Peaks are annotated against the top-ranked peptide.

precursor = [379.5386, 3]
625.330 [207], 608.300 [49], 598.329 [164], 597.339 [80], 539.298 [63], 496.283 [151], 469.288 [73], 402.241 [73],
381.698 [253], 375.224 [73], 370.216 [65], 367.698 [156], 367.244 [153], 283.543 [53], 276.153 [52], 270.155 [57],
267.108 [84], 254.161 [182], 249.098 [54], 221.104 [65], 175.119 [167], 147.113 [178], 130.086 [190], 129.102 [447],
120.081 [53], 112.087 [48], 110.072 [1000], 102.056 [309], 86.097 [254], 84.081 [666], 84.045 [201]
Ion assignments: 147.11 -> y1 | 276.15 -> y2 | 375.22 -> y3 | 254.16 -> b2 | 367.24 -> b3 | 496.28 -> b4 | 625.33 -> b5 | 381.70 -> b6^2 | 129.10 -> y1-H2O | 130.09 -> y1-NH3 | 175.12 -> b3-H2O^2 | 608.30 -> b5-NH3 | 597.34 -> a5 | 249.10 -> int. EH-H2O | 267.11 -> int. EH | 84.05 -> Imm-E-H2O | 84.08 -> Imm-K-NH3 | 86.10 -> Imm-L/I | 102.06 -> Imm-E | 110.07 -> Imm-H | 112.09 -> Imm-R-NH3
Possible identities:
  RPIEEHVEK, probability 99%
Mods: none
Molecular formula: C49H81N15O16
Calculated mass: 1135.5986 Da
Intensity explained: 85%
Bonds covered: 7 of 8
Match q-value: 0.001
Observed mass: 1135.594 Da

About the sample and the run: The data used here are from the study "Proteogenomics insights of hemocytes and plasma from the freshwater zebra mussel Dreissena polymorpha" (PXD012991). The sample under study is from Dreissena polymorpha. Digestion was done with trypsin. Measured on Q Exactive.